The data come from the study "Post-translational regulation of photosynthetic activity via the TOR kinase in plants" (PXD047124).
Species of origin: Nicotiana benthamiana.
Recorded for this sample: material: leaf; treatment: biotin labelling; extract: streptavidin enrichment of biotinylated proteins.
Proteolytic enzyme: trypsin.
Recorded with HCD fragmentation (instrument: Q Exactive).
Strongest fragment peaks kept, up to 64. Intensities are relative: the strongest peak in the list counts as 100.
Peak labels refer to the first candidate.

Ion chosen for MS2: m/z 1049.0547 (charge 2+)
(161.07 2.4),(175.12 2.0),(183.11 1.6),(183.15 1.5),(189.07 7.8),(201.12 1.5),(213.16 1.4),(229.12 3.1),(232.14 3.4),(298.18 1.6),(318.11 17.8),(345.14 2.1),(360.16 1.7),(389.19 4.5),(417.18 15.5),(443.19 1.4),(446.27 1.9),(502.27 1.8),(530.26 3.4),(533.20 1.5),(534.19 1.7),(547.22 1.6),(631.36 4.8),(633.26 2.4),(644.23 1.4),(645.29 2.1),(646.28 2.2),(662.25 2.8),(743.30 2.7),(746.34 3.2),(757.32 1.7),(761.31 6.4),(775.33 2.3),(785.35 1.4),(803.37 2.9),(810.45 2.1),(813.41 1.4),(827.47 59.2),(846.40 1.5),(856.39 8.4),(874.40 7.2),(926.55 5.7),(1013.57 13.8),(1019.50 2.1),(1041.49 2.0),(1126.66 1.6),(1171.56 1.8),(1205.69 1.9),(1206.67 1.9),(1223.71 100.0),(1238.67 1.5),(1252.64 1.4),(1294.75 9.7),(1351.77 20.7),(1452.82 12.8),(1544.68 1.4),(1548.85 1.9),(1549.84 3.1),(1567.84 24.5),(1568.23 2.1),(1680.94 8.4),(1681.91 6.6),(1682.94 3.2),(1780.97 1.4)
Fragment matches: 175.12 y1 | 232.14 y2 | 446.27 y4 | 631.36 y7 | 827.47 y9 | 926.55 y10 | 1013.57 y11 | 1126.66 y12 | 1223.71 y13 | 1294.75 y14 | 1351.77 y15 | 1452.82 y16 | 1567.84 y17 | 1680.94 y18 | 189.07 b2 | 318.11 b3 | 417.18 b4 | 530.26 b5 | 645.29 b6 | 746.34 b7 | 803.37 b8 | 874.40 b9 | 1171.56 b12 | 810.45 y9-NH3 | 1205.69 y13-H2O | 1549.84 y17-H2O | 785.35 b8-H2O | 856.39 b9-H2O | 161.07 a2 | 389.19 a4 | 502.27 a5 | 846.40 a9 | 183.11 internal IS-H2O | 201.12 internal IS | 213.16 internal VI | 229.12 internal EV | 298.18 internal PIS | 345.14 internal DTGA | 360.16 internal MEV
Candidate: GMEVIDTGAPISVPVGGATLGR
Probability correct: 0.99
Elemental formula: C90H153N25O30S; Calculated mass: 2096.0936 Da; Error: +0.6 ppm; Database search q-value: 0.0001; Order taken from the database: G1-M2, P14-V15, G16-A18, T19-L20